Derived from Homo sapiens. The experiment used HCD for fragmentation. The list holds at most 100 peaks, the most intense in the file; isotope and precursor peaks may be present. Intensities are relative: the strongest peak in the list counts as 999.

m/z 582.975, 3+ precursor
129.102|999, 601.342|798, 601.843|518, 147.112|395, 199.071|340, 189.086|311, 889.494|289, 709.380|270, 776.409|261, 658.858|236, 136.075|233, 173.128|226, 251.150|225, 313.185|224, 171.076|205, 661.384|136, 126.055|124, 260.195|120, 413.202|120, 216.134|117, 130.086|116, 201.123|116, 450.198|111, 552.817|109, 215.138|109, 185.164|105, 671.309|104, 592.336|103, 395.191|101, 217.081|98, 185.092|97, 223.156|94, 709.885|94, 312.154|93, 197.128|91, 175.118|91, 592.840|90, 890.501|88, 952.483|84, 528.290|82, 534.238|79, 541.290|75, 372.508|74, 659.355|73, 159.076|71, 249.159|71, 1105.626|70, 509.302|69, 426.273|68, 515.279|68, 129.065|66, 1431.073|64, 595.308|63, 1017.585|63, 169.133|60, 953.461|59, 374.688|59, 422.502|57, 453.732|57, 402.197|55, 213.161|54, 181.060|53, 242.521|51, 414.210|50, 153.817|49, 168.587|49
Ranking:
1. ESLTDPSKLDSGKELK, probability 0.99
Modifications: none; Chemical formula: C74H127N19O29; Theoretical neutral mass: 1745.9047 Da; Bond coverage: 11 of 15; Residues whose order the peaks leave open: E1-S2, S11-E14
Fragment annotation: 129.102 [y(1)-H2O]; 130.086 [y(1)-NH3]; 147.112 [y(1)]; 173.128 [SL-CO internal]; 185.092 [PS internal]; 189.086 [a(2)]; 197.128 [LT-H2O internal]; 199.071 [b(2)-H2O]; 201.123 [SL internal]; 215.138 [LT internal]; 216.134 [SK internal]; 217.081 [b(2)]; 260.195 [y(2)]; 312.154 [b(3)-H2O]; 313.185 [PSK internal]; 402.197 [SGKE internal]; 413.202 [b(4)-H2O]; 509.302 [y(9)++]; 552.817 [y(10)++]; 592.336 [y(11)-H2O++]; 592.840 [y(11)-H2O++ M+1]; 601.342 [y(11)++]; 601.843 [y(11)++ M+1]; 658.858 [y(12)++]; 659.355 [y(12)++ M+1]; 661.384 [y(6)]; 709.380 [y(13)++]; 709.885 [y(13)++ M+1]; 776.409 [y(7)]; 889.494 [y(8)]; 890.501 [y(8) M+1]; 1017.585 [y(9)]